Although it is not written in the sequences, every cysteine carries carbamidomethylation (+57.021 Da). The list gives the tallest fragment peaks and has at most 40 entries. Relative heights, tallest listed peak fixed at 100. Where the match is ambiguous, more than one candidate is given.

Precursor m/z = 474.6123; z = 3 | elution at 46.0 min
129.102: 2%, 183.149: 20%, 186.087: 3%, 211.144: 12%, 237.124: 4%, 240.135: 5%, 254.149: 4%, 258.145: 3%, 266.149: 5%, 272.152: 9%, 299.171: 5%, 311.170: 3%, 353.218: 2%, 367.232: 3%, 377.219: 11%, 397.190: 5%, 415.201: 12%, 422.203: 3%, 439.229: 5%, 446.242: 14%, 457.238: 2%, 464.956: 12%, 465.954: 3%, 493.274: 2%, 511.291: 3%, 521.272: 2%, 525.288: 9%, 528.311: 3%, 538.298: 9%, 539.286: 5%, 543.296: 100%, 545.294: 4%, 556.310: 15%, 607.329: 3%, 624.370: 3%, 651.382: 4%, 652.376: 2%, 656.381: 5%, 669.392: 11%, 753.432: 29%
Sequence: LGQVSALPLPPAMK (90%)
Share of listed intensity explained: 78%
From protein: SPRY domain-containing SOCS box protein 2 (SPSB2, Q99619)
Protein positions: 244-257
Species: Homo sapiens
Measured neutral mass: 1420.815 Da
Order taken from the database: L1-Q3, V4-A6, P11-K14
Labelled peaks:
543.30  y5
753.43  y7
183.15  int. LP-28
556.31  b6
446.24  y4
211.14  int. LP
669.39  b7
377.22  y7(2+)
538.30  b6-18
272.15  y5(2+)
240.14  int. VSA-18
299.17  b3
539.29  b6-17
266.15  int. PPA
656.38  y6
397.19  int. PPAM
651.38  b7-18
528.31  a6
607.33  int. PLPPAM
258.15  int. VSA
186.09  int. GQ
129.10  y1-18

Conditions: Organism of origin: Homo sapiens. Peptides were generated by digestion with trypsin. MS/MS fragmentation: HCD.